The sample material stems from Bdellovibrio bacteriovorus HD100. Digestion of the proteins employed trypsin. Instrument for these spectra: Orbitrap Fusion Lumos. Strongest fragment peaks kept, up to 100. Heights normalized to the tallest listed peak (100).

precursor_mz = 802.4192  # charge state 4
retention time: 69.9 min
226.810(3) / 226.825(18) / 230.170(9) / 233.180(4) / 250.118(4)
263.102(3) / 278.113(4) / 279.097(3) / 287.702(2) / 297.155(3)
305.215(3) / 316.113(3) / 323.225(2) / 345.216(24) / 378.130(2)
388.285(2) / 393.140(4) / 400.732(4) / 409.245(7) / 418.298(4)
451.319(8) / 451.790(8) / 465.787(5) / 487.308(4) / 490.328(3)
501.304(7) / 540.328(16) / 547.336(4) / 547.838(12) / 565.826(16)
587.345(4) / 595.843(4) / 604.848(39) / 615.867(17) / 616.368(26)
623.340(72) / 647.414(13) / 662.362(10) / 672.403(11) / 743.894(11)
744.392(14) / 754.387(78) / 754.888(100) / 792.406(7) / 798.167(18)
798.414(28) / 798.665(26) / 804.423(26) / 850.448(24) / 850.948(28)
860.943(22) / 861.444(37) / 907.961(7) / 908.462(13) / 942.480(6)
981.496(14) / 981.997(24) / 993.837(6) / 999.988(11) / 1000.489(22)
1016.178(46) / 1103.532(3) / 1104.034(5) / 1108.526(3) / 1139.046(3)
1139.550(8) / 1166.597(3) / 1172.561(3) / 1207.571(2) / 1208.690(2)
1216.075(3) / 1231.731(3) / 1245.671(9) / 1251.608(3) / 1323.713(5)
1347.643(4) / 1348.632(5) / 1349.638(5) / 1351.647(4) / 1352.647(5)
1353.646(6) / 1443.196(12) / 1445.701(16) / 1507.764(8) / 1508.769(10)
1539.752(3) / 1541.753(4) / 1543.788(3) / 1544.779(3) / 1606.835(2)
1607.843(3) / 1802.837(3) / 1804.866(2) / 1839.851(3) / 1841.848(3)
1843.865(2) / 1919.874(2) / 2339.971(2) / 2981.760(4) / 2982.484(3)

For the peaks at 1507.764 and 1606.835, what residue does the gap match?
A gap of 99.071 fits valine (V), residue mass 99.068.

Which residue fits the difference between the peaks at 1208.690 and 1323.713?
With a residue mass of 115.027, aspartate (D) matches the gap of 115.023.

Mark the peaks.
y7++ 540.328
y8 +E 1208.690
y8++ 604.848
y9 +D 1323.713
y9++ 662.362
y10++ +Y 743.894
y12++ +VN 850.448
y13++ +D 907.961
y14++ +F 981.496
y16++ +ED 1103.532
y17++ +A 1139.046
b1 +(+304.21)-L 418.298
b2++ +R 287.702
b3++ +D 345.216
b4++ +Q 409.245
b5++ +L 465.787
b6++ +A 501.304
b7++ +E 565.826
b8 +D 1245.671
b8++ 623.340
b10 +FD 1507.764
b10++ 754.387
b11 +V 1606.835
b12++ +N 860.943
b13++ +Y 942.480
b14++ +D 999.988
y3-NH3 647.414
y8-H2O++ 595.843
y11-NH3++ 792.406
b3-NH3 672.403
b4-NH3++ 400.732
p-NH3++++ 798.167
internal NY-CO 250.118
internal DF 263.102
internal NY 278.113
internal YD 279.097
internal AED 316.113
internal DFD 378.130
internal NYD 393.140
internal GK(+304.21) 490.328
cleaved tag 305.215
y10++ M+1 744.392
b10++ M+1 754.888
p-NH3++++ M+1 798.414
p-NH3++++ M+2 798.665
y12++ M+1 850.948
b12++ M+1 861.444
y13++ M+1 908.462
y14++ M+1 981.997
b14++ M+1 1000.489
y16++ M+1 1104.034
y17++ M+1 1139.550
b10 M+1 1508.769
b11 M+1 1607.843

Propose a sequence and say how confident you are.
(+304.21)-LRDQLAEDFDVNYDESQSIGK(+304.21)R
Est. probability: 99%